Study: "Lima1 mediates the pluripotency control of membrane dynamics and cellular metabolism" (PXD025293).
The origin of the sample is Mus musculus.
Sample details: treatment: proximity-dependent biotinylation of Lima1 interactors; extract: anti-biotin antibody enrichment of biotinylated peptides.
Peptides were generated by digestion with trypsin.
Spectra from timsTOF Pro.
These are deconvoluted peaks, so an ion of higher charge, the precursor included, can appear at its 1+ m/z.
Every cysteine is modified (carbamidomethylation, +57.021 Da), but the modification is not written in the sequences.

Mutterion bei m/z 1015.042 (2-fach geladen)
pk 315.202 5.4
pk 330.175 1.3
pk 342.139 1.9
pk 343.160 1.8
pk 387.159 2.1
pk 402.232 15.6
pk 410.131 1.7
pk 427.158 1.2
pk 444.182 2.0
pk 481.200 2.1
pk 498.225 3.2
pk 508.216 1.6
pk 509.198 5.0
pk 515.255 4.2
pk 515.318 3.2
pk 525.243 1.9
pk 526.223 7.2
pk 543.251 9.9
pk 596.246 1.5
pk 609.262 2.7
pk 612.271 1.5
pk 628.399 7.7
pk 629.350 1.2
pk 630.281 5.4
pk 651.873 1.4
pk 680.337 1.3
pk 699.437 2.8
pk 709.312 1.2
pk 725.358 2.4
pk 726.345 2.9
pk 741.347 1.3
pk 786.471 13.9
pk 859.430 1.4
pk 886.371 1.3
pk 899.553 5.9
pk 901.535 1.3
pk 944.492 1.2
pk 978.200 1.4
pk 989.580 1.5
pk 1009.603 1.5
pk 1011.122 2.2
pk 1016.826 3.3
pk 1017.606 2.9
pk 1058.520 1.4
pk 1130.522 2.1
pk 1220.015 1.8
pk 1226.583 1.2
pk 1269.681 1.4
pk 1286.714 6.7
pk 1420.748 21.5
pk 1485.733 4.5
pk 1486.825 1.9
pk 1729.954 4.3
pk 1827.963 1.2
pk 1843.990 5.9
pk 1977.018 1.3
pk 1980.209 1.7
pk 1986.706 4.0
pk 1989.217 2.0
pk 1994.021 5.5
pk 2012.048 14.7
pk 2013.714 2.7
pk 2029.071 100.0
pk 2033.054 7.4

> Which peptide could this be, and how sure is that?
- ANNSGVSLCNLLSALISPAK, probability 98%

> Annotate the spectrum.
precursor = 2029.071; y4 = 402.232; y8 = 786.471; b6 = 543.251; y6 = 628.399; b6-NH3 = 526.223; y12 = 1286.714; y18 = 1843.990; y9 = 899.553; y3 = 315.202; b7 = 630.281; y17 = 1729.954; a6 = 515.255; y5 = 515.318; b8-NH3 = 726.345; y7 = 699.437; b8-H2O = 725.358; b4 = 387.159; b11 = 1130.522; b5 = 444.182; y14 = 1486.825; b6-H2O = 525.243; b7-H2O = 612.271; y12-NH3 = 1269.681; b9-NH3 = 886.371; b12-NH3 = 1226.583; b5-NH3 = 427.158

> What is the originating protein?
Dystonin (Dst, Q91ZU6), residues 4362 to 4381.

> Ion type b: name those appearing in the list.
b4, b5, b6, b7 and b11.

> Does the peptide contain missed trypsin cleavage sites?
No.

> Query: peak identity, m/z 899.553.
The annotation at m/z 899.553 is y9, which stands for the last 9 residues (LSALISPAK), charge 1+.